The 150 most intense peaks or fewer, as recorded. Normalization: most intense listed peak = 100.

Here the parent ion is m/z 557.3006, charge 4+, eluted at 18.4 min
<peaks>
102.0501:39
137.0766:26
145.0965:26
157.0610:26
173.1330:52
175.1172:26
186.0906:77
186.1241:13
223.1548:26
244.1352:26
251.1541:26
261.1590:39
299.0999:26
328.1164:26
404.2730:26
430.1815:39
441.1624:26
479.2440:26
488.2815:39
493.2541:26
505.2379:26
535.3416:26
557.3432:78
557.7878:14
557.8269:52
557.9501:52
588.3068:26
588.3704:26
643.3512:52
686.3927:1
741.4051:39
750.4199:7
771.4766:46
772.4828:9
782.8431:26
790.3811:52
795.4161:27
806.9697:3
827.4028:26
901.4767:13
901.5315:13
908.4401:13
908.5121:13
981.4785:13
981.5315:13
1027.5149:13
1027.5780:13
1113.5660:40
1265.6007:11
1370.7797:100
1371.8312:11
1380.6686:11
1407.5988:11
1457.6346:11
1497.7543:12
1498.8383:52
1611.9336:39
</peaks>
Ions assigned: 175.1172 is y1; 771.4766 is y6; 535.3416 is y9++; 1370.7797 is y12; 1498.8383 is y13; 1611.9336 is y14; 643.3512 is y17+++; 186.0906 is b2; 741.4051 is y13-NH3++; 772.4828 is y6 isotope
Candidates: {"ANINDSLQGDEGKLNIIQKR": "probable"}
PTMs: none | Formula: C93H160N30O33 | Precursor error: -1.4 ppm | Matched intensity: 29% | Bonds covered: 8 of 19 | Residues the ladder does not order: A1-N2, N4-S6, G9-E11, G12-L14, N15-K19

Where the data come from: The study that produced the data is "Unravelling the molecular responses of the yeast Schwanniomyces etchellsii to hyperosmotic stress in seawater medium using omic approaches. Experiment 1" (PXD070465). Sample conditions: organism: Schwanniomyces etchellsii; strain: CECT 11406; material: yeast cells. Proteolytic enzyme: trypsin. The data come from TripleTOF 6600+.